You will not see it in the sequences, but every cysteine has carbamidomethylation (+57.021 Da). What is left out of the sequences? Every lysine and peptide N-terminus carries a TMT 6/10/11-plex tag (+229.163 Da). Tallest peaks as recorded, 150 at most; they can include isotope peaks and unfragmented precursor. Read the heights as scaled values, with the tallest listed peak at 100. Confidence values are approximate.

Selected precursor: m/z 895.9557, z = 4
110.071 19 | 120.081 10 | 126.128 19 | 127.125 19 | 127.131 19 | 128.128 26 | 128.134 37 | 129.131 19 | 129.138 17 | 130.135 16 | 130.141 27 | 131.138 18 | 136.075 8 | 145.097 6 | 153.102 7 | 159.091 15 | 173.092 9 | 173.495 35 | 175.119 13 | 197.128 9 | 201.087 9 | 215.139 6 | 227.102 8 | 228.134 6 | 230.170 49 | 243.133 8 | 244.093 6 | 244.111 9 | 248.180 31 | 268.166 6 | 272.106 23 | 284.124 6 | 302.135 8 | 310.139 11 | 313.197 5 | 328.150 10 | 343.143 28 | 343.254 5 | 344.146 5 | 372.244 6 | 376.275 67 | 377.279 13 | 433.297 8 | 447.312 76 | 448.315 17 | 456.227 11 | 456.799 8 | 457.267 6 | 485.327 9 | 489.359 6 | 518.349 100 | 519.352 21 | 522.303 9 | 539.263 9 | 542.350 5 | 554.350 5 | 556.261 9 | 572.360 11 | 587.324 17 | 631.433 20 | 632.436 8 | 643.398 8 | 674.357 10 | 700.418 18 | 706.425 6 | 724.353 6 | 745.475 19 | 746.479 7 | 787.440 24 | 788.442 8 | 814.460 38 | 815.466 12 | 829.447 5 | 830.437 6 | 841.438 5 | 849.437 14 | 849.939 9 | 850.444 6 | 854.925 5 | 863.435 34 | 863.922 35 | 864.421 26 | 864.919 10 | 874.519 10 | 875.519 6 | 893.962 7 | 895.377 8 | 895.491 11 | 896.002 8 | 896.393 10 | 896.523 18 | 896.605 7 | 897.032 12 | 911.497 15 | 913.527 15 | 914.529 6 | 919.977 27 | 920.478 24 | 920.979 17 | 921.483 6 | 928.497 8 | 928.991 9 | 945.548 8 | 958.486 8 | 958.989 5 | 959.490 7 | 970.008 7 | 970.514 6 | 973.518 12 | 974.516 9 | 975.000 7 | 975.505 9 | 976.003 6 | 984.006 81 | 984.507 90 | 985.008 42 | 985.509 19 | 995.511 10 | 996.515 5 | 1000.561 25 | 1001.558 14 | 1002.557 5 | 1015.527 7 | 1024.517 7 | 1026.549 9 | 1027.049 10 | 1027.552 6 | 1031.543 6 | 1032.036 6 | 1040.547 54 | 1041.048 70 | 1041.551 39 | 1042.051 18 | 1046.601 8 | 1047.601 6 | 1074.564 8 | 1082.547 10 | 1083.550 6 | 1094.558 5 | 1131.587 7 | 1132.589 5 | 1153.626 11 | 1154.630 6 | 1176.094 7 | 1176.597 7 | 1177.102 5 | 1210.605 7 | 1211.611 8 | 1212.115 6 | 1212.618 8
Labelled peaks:
126.128 → reporter ion
127.125 → reporter ion
127.131 → reporter ion
128.128 → reporter ion
128.134 → reporter ion
129.131 → reporter ion
129.138 → reporter ion
130.135 → reporter ion
130.141 → reporter ion
131.138 → reporter ion
136.075 → Imm-Y
175.119 → y1
230.170 → intact tag
372.244 → b2
485.327 → b3
522.303 → y4
554.350 → b4-H2O
572.360 → b4
643.398 → b5
700.418 → b6
706.425 → y6
814.460 → b7
815.466 → b7 iso1
854.925 → y16-H2O 2+
863.922 → y16 2+
864.421 → y16 2+ iso1
864.919 → y16 2+ iso2
913.527 → b8
914.529 → b8 iso1
970.008 → y18 2+
970.514 → y18 2+ iso1
995.511 → y9
996.515 → y9 iso1
1000.561 → b9
1001.558 → b9 iso1
1002.557 → b9 iso2
1082.547 → y10
1083.550 → y10 iso1
1210.605 → y11
1211.611 → y11 iso1
1212.618 → y11 iso2
Peptide candidates:
1. AALSAGNVSPETIDSVIVGNVM[Oxidation]QSSSDAIYLAR: very likely
Modified residues: oxidation on M22; Calculated mass: 3579.8293 Da; Mass error: -9.9 ppm; Intensity explained: 27%; Bonds covered: 16 of 32; Protein match: Acetyl-CoA acyltransferase 2 (ACAA2, A0A8D0NUH5); Organism: Sus scrofa; Order not fixed by the main ion series: A1-A2, P10-S15, V16-I17, V18-M22, S25-D27, A28-I29, Y30-A32

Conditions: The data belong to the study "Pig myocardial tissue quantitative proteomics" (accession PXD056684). Sample source (organism): Sus scrofa domesticus. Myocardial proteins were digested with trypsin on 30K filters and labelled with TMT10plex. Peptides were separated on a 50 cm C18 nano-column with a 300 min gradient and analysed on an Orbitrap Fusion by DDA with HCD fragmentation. Sample conditions: strain: Large White; material: myocardial tissue. The digesting enzyme was trypsin. Spectra from Orbitrap Fusion, fragmentation method HCD.